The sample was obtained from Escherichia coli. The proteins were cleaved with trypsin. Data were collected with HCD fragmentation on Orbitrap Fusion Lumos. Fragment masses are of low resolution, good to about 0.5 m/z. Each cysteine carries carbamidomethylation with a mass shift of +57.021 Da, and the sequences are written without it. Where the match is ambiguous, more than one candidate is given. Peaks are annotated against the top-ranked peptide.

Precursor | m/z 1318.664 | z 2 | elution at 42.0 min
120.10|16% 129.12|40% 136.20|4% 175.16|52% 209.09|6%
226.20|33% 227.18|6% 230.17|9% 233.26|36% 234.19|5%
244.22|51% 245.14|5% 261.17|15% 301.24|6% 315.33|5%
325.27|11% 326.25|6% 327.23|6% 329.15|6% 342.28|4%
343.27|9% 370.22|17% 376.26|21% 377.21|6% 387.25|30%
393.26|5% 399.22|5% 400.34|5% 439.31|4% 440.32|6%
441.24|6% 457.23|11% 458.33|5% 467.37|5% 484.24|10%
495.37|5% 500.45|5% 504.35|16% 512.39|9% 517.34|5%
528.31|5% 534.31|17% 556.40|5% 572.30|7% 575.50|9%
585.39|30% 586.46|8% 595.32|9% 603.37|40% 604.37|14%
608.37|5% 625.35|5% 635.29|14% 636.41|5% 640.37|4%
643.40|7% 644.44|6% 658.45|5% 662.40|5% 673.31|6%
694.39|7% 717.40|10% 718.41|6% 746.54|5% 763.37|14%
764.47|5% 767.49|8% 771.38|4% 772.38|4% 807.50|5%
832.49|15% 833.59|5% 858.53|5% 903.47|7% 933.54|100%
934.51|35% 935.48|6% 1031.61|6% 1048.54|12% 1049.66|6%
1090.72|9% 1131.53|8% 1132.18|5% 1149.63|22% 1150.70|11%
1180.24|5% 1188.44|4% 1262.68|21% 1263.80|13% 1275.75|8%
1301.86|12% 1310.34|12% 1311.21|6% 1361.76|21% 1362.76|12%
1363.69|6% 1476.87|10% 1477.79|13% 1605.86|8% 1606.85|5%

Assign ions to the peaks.
175.16	y1+ +R
387.25	y3+ +PD
534.31	y4+ +F
635.29	y5+ +T
763.37	y6+ +Q
933.54	y8+ +GI
1048.54	y9+ +D
1149.63	y10+ +T
1262.68	y11+ +L
1361.76	y12+ +V
1476.87	y13+ +D
1605.86	y14+ +E
261.17	b2+ +FI
376.26	b3+ +D
504.35	b4+ +K
603.37	b5+ +V
717.40	b6+ +N
832.49	b7+ +D
903.47	b8+ +A
1031.61	b9+ +K
1275.75	b11+ +ED
370.22	y3-NH3+
517.34	y4-NH3+
585.39	b5-H2O+
233.26	a2+
377.21	b3+ isotope
604.37	b5+ isotope
636.41	y5+ isotope
718.41	b6+ isotope
764.47	y6+ isotope
833.59	b7+ isotope
934.51	y8+ isotope
1049.66	y9+ isotope
1150.70	y10+ isotope
1263.80	y11+ isotope
1362.76	y12+ isotope
1606.85	y14+ isotope

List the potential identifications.
FIDKVNDAKEDVLTDGIQTFPDR - very strong

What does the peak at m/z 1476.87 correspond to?
m/z 1476.87, ion y13+, the last 13 residues (DVLTDGIQTFPDR), charge 1+.

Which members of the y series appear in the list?
y1, y3, y4, y5, y6, y8, y9, y10, y11, y12, y13 and y14.